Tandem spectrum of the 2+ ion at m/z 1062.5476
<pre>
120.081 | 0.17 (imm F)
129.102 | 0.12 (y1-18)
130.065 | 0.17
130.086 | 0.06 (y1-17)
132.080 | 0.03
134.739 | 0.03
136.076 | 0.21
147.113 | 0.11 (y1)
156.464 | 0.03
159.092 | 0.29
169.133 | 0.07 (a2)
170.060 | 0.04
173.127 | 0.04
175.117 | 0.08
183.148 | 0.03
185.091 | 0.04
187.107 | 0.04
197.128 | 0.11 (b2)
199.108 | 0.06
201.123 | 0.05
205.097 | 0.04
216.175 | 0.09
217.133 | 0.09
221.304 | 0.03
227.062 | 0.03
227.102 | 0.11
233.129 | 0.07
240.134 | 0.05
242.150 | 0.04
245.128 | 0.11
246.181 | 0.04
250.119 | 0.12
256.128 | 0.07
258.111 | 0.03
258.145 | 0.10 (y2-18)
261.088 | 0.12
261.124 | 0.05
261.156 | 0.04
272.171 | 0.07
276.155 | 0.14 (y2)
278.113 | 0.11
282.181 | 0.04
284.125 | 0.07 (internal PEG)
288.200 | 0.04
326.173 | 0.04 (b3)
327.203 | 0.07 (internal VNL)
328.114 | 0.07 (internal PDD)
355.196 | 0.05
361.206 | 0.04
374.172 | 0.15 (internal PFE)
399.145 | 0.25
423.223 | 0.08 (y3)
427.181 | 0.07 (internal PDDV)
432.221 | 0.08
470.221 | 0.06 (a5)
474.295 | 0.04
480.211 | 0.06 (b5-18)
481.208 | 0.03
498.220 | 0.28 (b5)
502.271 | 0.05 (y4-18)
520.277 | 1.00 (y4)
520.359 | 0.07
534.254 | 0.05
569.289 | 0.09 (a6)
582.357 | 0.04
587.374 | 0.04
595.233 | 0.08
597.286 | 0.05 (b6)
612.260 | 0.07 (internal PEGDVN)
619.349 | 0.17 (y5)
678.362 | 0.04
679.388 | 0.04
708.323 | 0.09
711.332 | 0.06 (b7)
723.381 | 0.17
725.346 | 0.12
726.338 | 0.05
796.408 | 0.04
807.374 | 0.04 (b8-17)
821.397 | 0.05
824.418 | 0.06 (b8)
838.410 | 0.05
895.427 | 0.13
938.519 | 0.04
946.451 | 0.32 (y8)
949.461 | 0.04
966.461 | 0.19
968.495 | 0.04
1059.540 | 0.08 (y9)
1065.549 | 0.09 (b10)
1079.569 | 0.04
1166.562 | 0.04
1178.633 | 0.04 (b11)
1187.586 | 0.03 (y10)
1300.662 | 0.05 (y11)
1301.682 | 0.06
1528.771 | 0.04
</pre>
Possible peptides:
- VPEGDVNLLQLPDDVPFEK [0.99]
Mods: none; Molecular formula: C96H150N22O32; Precursor mass error: +0.9 ppm; Intensity explained: 47%; Backbone bonds with an ion: 14 of 18; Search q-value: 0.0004; From protein: Enoyl reductase (ER) domain-containing protein (KXV57_009484, A0A229WBZ0); Neutral mass: 2123.081 Da

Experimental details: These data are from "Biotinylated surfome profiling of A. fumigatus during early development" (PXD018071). The material is from Aspergillus fumigatus CEA10. Sample details: strain: CEA10; extract: SDS buffer extract. Peptides were generated by digestion with trypsin. These spectra were measured on Q Exactive HF.